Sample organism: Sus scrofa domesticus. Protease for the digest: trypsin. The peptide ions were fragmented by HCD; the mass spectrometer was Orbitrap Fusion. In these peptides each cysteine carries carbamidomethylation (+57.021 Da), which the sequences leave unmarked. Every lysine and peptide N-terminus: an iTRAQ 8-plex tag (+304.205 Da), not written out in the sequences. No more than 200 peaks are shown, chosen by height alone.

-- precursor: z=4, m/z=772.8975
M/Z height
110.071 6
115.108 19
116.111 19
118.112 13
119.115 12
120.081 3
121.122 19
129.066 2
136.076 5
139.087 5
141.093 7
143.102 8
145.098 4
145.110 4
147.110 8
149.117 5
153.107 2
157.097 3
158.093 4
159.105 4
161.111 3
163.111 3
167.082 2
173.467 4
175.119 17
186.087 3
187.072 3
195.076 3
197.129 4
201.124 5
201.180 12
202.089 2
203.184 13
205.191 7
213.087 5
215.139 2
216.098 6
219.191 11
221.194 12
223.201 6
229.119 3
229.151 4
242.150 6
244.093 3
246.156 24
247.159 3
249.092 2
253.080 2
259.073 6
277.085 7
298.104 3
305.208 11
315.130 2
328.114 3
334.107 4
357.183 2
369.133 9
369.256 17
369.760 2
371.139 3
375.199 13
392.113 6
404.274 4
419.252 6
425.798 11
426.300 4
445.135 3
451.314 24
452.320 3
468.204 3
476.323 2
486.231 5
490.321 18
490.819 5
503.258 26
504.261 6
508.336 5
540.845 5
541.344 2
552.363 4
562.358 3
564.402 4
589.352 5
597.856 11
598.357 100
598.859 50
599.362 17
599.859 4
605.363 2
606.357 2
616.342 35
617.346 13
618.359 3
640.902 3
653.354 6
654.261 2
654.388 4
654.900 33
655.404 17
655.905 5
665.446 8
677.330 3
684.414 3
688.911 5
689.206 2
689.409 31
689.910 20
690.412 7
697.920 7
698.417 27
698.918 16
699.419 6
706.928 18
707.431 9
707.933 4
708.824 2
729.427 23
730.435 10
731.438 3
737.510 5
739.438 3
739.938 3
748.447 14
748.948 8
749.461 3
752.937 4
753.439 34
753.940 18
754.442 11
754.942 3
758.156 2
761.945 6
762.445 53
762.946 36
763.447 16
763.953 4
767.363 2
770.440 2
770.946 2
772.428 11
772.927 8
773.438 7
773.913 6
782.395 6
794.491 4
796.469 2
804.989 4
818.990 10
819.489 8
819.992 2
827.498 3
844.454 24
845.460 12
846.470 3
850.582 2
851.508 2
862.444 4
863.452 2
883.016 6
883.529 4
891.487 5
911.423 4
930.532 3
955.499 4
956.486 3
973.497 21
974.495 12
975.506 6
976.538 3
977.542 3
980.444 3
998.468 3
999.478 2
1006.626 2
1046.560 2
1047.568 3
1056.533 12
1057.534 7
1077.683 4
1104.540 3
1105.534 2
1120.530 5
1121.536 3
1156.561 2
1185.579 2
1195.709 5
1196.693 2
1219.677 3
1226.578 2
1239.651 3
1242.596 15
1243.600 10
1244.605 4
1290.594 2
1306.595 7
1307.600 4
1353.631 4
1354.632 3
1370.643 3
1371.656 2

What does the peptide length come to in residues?
The peptide has 21 residues.

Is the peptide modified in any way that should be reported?
Yes, the peptide bears oxidation on M13.

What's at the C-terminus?
Arginine, R.

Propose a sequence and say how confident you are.
KLETDISQMQGEM(+15.99)EDILQEAR, probability 0.95

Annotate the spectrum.
115.108  tag reporter
116.111  tag reporter
118.112  tag reporter
119.115  tag reporter
121.122  tag reporter
158.093  y1-NH3
175.119  y1
186.087  internal QG
187.072  internal GE
201.124  internal IS
216.098  internal SQ
229.119  internal DI
242.150  internal LQ
246.156  y2
247.159  y2 M+1
249.092  internal EM(+15.99)-CO
259.073  internal EM(+15.99)-H2O
277.085  internal EM(+15.99)
315.130  internal QGE
334.107  internal GEM(+15.99)
357.183  y3-H2O
369.256  b1++
369.760  b1++ M+1
375.199  y3
392.113  internal M(+15.99)ED
425.798  b2++
426.300  b2++ M+1
486.231  y4-NH3
490.321  b3++
490.819  b3++ M+1
503.258  y4
504.261  y4 M+1
540.845  b4++
541.344  b4++ M+1
589.352  b5-H2O++
598.357  b5++
598.859  b5++ M+1
599.362  b5++ M+2
599.859  b5++ M+3
616.342  y5
617.346  y5 M+1
654.900  b6++
655.404  b6++ M+1
655.905  b6++ M+2
689.409  b7-H2O++
689.910  b7-H2O++ M+1
690.412  b7-H2O++ M+2
698.417  b7++
698.918  b7++ M+1
699.419  b7++ M+2
708.824  y12-H2O++
729.427  y6
730.435  y6 M+1
731.438  y6 M+2
737.510  b1
753.439  b8-H2O++
753.940  b8-H2O++ M+1
754.442  b8-H2O++ M+2
754.942  b8-H2O++ M+3
762.445  b8++
762.946  b8++ M+1
763.447  b8++ M+2
763.953  b8++ M+3
844.454  y7
845.460  y7 M+1
846.470  y7 M+2
850.582  b2
955.499  y8-H2O
973.497  y8
974.495  y8 M+1
975.506  y8 M+2
1056.533  y9-CH4SO
1057.534  y9-CH4SO M+1
1120.530  y9
1121.536  y9 M+1
1185.579  y10-CH4SO
1195.709  b5
1242.596  y11-CH4SO
1243.600  y11-CH4SO M+1
1244.605  y11-CH4SO M+2
1306.595  y11
1307.600  y11 M+1